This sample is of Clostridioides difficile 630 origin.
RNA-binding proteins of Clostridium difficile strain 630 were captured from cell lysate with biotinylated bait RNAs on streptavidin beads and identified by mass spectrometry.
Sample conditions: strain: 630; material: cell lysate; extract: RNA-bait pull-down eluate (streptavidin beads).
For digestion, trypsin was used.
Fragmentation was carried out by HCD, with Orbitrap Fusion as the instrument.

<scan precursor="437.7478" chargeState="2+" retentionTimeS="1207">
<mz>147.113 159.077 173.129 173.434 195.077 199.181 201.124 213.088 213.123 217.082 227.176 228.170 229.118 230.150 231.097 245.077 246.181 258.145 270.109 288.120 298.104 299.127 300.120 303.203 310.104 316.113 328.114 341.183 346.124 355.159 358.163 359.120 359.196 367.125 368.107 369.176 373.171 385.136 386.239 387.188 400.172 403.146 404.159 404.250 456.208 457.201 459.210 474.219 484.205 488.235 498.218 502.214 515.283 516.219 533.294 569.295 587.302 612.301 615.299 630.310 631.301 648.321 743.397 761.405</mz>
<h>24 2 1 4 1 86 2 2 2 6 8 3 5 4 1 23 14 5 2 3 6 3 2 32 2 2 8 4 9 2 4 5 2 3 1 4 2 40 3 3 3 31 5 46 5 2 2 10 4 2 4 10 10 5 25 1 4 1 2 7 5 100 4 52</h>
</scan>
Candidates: {"IIDETGVK": "very high"}
Mods: none; Elemental formula: C38H67N9O14; Calculated mass: 873.4807 Da; Precursor error: +0.3 ppm; Matched intensity: 77%; Protein: Polyribonucleotide nucleotidyltransferase (pnp, Q18BI4); Location: 581-588; Precursor neutral mass: 873.481 Da
Labelled peaks: {"y1": 147.113, "internal-TG": 159.077, "a2": 199.181, "internal-ID-CO": 201.124, "internal-ET-H2O": 213.088, "internal-DE-CO": 217.082, "b2": 227.176, "y2-H2O": 228.170, "internal-ID": 229.118, "internal-ET": 231.097, "internal-DE": 245.077, "y2": 246.181, "y5-H2O++": 258.145, "internal-ETG-H2O": 270.109, "internal-ETG": 288.120, "y3": 303.203, "internal-DET-H2O": 328.114, "internal-DET": 346.124, "internal-IDE": 358.163, "y4-H2O": 386.239, "internal-ETGV": 387.188, "internal-DETG": 403.146, "y4": 404.250, "internal-IDET": 459.210, "y5-H2O": 515.283, "y5": 533.294, "y6-H2O": 630.310, "y6": 648.321, "y7-H2O": 743.397, "y7": 761.405}